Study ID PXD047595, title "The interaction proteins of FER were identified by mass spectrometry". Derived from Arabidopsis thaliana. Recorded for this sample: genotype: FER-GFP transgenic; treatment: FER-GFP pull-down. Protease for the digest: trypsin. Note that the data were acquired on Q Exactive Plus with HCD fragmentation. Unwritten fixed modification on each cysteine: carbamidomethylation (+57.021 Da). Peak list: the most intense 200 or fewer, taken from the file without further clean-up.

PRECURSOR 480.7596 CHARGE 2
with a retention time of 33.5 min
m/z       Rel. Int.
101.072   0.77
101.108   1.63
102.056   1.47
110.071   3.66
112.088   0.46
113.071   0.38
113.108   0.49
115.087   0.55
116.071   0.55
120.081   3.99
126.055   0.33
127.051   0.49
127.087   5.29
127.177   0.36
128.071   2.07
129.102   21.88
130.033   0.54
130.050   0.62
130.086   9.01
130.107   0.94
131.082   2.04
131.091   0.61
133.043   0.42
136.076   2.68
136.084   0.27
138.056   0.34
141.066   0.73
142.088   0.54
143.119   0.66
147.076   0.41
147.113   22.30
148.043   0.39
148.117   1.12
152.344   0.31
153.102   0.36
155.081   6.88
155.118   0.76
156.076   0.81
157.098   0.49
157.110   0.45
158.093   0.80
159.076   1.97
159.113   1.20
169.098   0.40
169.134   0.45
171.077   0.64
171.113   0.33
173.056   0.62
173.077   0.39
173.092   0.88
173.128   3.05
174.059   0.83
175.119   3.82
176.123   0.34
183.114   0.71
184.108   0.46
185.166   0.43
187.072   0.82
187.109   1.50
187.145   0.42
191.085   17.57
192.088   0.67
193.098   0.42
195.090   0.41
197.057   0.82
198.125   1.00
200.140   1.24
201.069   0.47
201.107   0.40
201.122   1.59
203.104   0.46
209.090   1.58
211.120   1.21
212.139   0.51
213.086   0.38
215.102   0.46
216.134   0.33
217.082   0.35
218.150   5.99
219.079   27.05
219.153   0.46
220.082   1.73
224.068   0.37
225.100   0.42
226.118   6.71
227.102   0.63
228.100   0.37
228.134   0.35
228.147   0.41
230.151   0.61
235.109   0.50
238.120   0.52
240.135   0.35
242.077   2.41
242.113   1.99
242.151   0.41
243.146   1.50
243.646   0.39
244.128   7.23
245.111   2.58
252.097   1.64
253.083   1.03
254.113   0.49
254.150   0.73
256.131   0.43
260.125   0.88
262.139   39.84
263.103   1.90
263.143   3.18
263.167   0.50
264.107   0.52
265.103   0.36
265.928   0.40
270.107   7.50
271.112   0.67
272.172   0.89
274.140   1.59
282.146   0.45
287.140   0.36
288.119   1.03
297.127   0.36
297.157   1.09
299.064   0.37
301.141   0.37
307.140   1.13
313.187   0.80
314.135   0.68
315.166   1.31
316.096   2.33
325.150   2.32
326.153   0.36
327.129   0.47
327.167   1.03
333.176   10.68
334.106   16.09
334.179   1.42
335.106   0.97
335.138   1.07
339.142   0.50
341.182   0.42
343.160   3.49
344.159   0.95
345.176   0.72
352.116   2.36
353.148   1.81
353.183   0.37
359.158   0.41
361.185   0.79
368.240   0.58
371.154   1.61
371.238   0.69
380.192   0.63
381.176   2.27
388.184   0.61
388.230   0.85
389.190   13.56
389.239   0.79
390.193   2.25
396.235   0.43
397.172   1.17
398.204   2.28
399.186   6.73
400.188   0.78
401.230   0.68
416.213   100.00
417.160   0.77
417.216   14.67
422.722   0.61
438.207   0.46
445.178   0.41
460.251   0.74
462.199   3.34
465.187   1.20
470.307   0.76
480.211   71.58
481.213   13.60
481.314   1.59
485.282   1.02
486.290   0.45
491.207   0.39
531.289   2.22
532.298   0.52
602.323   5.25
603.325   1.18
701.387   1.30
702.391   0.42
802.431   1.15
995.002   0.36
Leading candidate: SATVAAVGER
Match confidence: 0.70
Other contenders: none found
Neutral mass: 959.505 Da
Peak identities:
102.056,immonium E
112.088,immonium R-NH3
131.082,a2
141.066,b2-H2O
157.110,y1-H2O
158.093,y1-NH3
159.076,b2
175.119,y1
176.123,y1 isotope
242.113,b3-H2O
260.125,b3
287.140,y2-NH3
341.182,b4-H2O
361.185,y3
460.251,y4
531.289,y5
602.323,y6
603.325,y6 isotope
701.387,y7
702.391,y7 isotope
802.431,y8